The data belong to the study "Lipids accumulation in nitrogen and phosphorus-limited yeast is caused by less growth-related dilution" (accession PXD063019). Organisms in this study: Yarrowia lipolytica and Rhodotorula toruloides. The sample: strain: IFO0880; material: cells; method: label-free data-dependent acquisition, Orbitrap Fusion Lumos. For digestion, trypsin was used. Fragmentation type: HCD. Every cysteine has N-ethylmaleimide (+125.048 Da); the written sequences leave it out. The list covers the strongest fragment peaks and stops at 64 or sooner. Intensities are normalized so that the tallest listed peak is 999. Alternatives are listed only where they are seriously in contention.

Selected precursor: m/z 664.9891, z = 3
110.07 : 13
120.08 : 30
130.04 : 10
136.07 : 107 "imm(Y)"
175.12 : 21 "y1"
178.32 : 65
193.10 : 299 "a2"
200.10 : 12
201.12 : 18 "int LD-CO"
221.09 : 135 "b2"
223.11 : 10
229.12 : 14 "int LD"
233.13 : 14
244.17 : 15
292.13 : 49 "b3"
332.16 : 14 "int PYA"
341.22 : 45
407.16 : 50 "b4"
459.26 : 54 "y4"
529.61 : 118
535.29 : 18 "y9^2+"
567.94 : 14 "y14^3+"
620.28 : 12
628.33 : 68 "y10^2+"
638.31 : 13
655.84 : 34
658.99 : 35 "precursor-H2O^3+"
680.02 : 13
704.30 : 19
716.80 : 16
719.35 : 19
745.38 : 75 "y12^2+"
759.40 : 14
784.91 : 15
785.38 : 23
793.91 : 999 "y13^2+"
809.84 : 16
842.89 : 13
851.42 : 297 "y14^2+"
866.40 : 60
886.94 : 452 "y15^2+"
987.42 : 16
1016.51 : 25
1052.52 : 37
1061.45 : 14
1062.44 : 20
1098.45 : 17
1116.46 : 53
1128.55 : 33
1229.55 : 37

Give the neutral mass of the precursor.
1991.945 Da, where the mass equals 3 times (m/z − 1.00728).

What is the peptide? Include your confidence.
GYADPYAWERPLDAVNR - 99%